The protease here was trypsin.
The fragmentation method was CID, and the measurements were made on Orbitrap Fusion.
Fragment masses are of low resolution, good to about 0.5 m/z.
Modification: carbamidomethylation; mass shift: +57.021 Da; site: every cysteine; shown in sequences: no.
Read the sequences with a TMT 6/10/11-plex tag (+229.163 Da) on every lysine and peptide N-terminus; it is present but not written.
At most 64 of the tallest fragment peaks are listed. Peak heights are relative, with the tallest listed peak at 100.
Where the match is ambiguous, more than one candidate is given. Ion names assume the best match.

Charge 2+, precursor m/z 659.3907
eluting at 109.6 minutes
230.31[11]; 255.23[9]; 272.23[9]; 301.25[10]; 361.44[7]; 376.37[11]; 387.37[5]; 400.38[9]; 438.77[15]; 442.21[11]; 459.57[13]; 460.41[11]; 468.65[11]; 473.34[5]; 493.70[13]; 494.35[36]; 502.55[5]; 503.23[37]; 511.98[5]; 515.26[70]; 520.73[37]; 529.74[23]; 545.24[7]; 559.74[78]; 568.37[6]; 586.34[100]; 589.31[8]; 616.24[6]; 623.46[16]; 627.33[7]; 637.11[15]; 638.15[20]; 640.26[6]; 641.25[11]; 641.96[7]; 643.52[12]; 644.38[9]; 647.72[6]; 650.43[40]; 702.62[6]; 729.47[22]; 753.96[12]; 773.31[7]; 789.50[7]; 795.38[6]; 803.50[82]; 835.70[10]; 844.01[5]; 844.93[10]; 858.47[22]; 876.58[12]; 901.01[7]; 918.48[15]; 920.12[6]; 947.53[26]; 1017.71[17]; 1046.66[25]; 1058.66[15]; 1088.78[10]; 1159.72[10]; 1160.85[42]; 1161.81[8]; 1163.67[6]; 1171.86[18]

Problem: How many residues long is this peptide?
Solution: The peptide has 10 residues.

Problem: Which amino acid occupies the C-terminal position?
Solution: R, that is, arginine.

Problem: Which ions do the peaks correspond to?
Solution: 272.23 y2+ | 442.21 y4+ | 589.31 y5+ | 803.50 y7+ | 918.48 y8+ | 1017.71 y9+ | 301.25 b1+ | 400.38 b2+ | 515.26 b3+ | 616.24 b4+ | 729.47 b5+ | 876.58 b6+ | 947.53 b7+ | 1046.66 b8+ | 255.23 y2-NH3+ | 858.47 b6-H2O+ | 650.43 precursor-H2O++

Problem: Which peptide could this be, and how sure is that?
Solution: AVDTIFAVPR
P(correct): 99%